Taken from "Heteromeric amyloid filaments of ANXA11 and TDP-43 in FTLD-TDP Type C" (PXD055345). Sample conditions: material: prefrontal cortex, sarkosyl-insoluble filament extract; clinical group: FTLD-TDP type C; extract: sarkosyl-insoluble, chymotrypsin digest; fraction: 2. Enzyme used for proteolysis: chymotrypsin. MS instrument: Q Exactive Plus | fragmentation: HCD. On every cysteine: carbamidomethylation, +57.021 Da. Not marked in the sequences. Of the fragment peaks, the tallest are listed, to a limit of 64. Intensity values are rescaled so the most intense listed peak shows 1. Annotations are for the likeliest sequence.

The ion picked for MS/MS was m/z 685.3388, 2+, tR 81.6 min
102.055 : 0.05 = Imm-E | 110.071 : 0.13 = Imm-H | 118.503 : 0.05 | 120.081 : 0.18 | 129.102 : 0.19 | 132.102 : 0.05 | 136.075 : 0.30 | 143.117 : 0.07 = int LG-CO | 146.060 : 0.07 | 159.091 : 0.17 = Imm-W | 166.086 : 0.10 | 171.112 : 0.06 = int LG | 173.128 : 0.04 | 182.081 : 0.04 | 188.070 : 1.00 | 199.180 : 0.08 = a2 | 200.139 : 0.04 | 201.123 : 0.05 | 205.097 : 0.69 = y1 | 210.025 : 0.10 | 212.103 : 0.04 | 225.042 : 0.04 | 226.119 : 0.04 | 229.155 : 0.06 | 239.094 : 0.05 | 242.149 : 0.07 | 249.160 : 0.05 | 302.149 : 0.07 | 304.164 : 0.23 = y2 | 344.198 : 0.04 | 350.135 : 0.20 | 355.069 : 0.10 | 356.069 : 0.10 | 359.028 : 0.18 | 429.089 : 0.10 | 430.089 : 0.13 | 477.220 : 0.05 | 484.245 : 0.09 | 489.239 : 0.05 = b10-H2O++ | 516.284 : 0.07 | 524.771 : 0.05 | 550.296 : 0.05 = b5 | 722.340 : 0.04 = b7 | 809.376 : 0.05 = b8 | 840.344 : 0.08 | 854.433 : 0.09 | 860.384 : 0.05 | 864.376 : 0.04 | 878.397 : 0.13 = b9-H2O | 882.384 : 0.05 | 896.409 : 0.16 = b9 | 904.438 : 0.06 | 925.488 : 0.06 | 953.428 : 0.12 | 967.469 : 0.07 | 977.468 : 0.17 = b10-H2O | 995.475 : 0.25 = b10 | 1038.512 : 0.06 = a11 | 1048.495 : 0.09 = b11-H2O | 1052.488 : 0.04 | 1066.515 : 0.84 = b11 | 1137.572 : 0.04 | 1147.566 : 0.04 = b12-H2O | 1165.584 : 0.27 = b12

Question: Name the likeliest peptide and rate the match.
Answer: ILGEHGDSSVAVW, probability 98%

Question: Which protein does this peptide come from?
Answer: L-lactate dehydrogenase B chain (LDHB, P07195), residues 190 to 202.

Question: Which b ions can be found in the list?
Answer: b5, b7, b8, b9, b10, b11 and b12.

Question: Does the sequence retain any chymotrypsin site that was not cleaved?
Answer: The sequence shows 1: after L2.